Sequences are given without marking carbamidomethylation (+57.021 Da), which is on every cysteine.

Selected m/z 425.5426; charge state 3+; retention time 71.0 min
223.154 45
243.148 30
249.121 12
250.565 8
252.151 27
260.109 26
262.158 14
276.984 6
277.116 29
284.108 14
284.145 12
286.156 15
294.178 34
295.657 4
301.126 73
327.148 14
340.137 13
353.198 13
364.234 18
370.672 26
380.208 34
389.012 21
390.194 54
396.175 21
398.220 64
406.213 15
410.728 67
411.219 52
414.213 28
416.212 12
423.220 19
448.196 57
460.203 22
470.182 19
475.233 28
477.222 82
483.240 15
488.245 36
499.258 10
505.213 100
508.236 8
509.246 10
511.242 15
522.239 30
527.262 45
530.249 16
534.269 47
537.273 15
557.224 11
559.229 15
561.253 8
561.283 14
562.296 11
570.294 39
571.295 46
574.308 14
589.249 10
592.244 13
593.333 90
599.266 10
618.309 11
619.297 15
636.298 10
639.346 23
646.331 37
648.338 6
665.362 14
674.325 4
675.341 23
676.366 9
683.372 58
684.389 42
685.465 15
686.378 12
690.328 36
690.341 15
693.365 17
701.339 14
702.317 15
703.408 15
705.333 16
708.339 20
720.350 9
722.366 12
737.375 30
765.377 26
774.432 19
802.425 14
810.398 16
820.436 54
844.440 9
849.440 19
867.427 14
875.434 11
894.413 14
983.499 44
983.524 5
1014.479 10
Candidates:
#1 SGFYHLFEFK	99%
Mass error: -5.6 ppm | Share of listed intensity explained: 16% | Bond coverage: 6 of 9 | Source protein: Small ribosomal subunit protein bS6 (rpsF, A5FE77) | Protein's organism: Flavobacterium johnsoniae | Precursor neutral mass: 1273.606 Da
Annotated peaks: 294.178 is y2, 410.728 is y6++, 423.220 is y3, 483.240 is y7-H2O++, 570.294 is y4, 592.244 is b5, 665.362 is y5-H2O, 683.372 is y5, 705.333 is b6, 802.425 is y6-H2O, 820.436 is y6, 983.499 is y7

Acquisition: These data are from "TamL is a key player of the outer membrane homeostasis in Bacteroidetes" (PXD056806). The sample material stems from Flavobacterium johnsoniae. Recorded for this sample: medium: CYE medium. The proteins were cleaved with trypsin. Analysis was carried out on timsTOF Pro.